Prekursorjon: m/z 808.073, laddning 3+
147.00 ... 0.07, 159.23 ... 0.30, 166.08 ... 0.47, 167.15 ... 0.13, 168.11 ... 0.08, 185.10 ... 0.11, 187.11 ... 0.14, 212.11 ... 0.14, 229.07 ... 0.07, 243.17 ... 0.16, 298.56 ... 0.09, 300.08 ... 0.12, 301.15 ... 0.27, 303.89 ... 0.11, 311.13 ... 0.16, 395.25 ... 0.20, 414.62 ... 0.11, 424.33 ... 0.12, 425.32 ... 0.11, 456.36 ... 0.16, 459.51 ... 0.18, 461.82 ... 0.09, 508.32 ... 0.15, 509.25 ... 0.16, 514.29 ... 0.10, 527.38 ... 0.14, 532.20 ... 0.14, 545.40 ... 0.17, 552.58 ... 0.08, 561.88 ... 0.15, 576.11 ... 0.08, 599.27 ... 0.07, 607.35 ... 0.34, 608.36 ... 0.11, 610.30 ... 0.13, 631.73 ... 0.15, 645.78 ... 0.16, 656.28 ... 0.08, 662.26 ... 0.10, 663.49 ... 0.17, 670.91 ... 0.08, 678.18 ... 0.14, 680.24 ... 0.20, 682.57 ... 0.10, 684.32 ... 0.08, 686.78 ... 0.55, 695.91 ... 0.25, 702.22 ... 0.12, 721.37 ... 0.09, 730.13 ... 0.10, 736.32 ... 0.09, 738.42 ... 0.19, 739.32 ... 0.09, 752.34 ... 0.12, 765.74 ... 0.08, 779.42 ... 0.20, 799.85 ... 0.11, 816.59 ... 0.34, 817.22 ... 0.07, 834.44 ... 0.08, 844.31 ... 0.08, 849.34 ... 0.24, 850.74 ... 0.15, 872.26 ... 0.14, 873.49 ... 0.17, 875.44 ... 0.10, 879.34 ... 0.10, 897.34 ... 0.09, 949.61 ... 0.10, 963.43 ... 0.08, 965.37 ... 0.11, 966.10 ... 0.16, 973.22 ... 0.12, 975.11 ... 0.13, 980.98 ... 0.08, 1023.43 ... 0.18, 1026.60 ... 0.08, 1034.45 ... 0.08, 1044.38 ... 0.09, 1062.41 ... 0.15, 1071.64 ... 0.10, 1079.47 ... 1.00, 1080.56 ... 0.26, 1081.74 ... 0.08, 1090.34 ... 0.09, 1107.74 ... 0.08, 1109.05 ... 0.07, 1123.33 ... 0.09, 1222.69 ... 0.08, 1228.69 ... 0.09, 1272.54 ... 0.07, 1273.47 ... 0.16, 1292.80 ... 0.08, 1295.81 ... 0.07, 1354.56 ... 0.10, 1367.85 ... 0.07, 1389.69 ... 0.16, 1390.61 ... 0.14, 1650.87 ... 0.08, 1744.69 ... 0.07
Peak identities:
- y1, 166.08
- b2, 187.11
- b4, 395.25
- b5, 508.32
- b6, 607.35
- b7, 721.37
- b8, 849.34
- b12 2+, 645.78
- b13, 1389.69
- b14 2+, 752.34
- b15 2+, 816.59
- b17 2+, 966.10
- y10-H2O, 1228.69
- b12-H2O, 1272.54
- b13-NH3 2+ or b13-H2O 2+, 686.78
- b10 or b19 2+, 1079.47
- immonium W, 159.23
- b6 isotope, 608.36
- b13 isotope, 1390.61
Hits: {"DAAHLVNQDDPNVLEIWNLVF": "99%"}
Mods: none
Formula: C110H164N28O34
Theoretical neutral mass: 2421.1965 Da
Share of listed intensity explained: 34%
Cleavages seen: 12 of 20
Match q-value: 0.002
Observed mass: 2421.197 Da
Cleavage: one end was not made by the enzyme

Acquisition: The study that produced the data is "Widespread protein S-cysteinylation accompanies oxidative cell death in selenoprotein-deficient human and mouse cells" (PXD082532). The study's record names Homo sapiens and Mus musculus. Conditions of this sample: extract: in-gel tryptic digest. Digestion protease: trypsin. Instrument = Orbitrap Fusion Lumos; fragmentation = HCD. Fragment m/z values are accurate only to about 0.5.